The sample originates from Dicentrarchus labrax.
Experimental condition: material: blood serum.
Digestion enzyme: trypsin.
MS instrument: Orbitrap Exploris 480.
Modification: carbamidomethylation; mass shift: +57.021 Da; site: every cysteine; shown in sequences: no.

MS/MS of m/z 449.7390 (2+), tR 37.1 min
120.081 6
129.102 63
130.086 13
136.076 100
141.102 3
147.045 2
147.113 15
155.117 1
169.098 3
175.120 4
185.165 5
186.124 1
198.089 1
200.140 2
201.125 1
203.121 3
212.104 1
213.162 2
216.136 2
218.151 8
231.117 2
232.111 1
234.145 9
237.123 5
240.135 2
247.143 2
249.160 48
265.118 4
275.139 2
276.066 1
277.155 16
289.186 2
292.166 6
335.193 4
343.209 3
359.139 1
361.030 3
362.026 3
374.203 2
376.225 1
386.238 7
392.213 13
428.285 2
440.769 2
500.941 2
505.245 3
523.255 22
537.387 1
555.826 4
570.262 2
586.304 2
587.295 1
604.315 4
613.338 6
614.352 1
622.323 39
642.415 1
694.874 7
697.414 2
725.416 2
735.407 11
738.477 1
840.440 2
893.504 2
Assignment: YLVMGTSK
Estimated confidence: near certain
PTMs: none
Formula: C40H67N9O12S
Calculated mass: 897.4630 Da
Share of listed intensity explained: 76%
Cleavages seen: 7 of 7
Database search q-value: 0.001
Protein match: NTR domain-containing protein (A0A8C4F0G1)
Protein positions: 405-412
Organism: Dicentrarchus labrax
Precursor neutral mass: 897.463 Da
Specificity: one end was not made by the enzyme
Order taken from the database: none
Ions assigned:
* 129.102 = y1-H2O
* 130.086 = y1-NH3
* 136.076 = immonium Y
* 147.113 = y1
* 185.165 = internal LV-CO
* 203.121 = internal VM-CO
* 213.162 = internal LV
* 216.136 = y2-H2O
* 231.117 = internal VM
* 234.145 = y2
* 249.160 = a2
* 277.155 = b2
* 335.193 = y3
* 374.203 = y4-H2O
* 376.225 = b3
* 392.213 = y4
* 505.245 = y5-H2O
* 523.255 = y5
* 604.315 = y6-H2O
* 622.323 = y6
* 735.407 = y7